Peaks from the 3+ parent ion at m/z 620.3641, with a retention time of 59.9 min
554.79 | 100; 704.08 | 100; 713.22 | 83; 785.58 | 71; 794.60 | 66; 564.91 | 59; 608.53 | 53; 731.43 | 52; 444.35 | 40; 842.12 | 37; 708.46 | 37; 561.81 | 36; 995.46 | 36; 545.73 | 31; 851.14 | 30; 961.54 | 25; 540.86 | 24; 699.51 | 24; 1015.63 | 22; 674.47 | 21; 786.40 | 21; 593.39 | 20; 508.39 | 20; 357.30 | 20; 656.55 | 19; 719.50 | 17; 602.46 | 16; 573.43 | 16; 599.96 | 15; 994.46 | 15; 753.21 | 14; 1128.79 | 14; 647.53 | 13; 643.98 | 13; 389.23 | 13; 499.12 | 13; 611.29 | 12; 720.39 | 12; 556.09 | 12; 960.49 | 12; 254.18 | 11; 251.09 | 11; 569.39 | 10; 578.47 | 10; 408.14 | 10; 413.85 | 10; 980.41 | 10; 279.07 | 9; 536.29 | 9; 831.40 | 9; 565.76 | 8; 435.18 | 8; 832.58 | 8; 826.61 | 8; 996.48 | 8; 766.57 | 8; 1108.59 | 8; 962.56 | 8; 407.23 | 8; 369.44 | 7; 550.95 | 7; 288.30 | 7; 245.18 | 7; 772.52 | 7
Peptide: ASLYIRPTLIGTEGVLR
Chance of being right: 99%
Modifications: none
Elemental formula: C84H143N23O24
Mass error: +1.5 ppm
Share of listed intensity explained: 42%
Backbone bonds with an ion: 11 of 16
Measured neutral mass: 1858.070 Da
Peak annotations: 713.22 y13++, 794.60 y14++, 564.91 b10++, 731.43 y7, 444.35 y4, 708.46 b13++, 851.14 y15++, 699.51 b13-H2O++, 1015.63 b9, 674.47 y6, 593.39 b11++, 508.39 b9++, 656.55 y12++, 573.43 y5, 1128.79 b10, 647.53 y12-H2O++, 643.98 b12++, 556.09 b10-H2O++, 254.18 b3-H2O, 569.39 y11-H2O++, 578.47 y11++, 435.18 b4, 407.23 a4, 288.30 y2

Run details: The sample comes from Magallana gigas. Recorded for this sample: material: gill mitochondria. Digestion: trypsin. Fragmentation used: CID. MS2 resolution: low (0.5 m/z tolerance).